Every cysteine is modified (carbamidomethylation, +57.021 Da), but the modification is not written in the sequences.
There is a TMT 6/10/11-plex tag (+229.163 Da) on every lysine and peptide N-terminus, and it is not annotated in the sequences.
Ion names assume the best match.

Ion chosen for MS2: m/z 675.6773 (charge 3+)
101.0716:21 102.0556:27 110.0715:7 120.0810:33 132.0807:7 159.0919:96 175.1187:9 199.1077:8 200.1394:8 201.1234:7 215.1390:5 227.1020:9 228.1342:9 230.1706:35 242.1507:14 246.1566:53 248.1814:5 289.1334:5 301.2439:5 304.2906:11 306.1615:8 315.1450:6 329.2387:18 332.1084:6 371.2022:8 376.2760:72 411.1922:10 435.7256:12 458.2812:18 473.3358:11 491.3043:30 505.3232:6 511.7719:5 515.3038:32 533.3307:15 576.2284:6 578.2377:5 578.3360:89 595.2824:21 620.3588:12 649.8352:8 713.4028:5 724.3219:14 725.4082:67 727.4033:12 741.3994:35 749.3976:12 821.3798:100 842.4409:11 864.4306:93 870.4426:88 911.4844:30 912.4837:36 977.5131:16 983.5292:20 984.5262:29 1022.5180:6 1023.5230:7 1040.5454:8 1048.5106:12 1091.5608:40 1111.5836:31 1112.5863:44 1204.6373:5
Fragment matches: y1 = 175.1187, y2 = 246.1566, y5 = 595.2824, y6 = 724.3219, y7 = 821.3798, y7++ = 411.1922, y9 = 1048.5106, b1 = 329.2387, b3 = 533.3307, b4 = 620.3588, b5 = 749.3976, b6 = 864.4306, b7 = 977.5131, b8 = 1091.5608, b9 = 1204.6373, a1 = 301.2439, int(SED) = 332.1084, int(PESFD) = 576.2284, immonium E = 102.0556, immonium F = 120.0810, tag ion = 230.1706
Rank 1: VGFSEDINLPESFDAR (confident)
Modifications: only the fixed ones
Chemical formula: C87[13C]4H138N21[15N]O30
Share of listed intensity explained: 36%
Observed mass: 2024.010 Da
Residues whose order the peaks leave open: G2-F3, S12-D14
Likely interfering peptide: VEGPEEIQWFSDK [z=3] - y1 = 376.2760, b2 = 458.2812, y2 = 491.3043, b3 = 515.3038, y3 = 578.3360, b5 = 741.3994, b6 = 870.4426, y5 = 911.4844, b7 = 983.5292, b8 = 1111.5836

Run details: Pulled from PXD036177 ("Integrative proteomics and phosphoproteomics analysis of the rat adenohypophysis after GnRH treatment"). Taxonomy: Rattus norvegicus. Sample details: material: adenohypophysis; multiplexed conditions: negative control and GnRH (gonadorelin) treated. Proteolytic enzyme: trypsin. These are HCD spectra acquired on Q Exactive HF.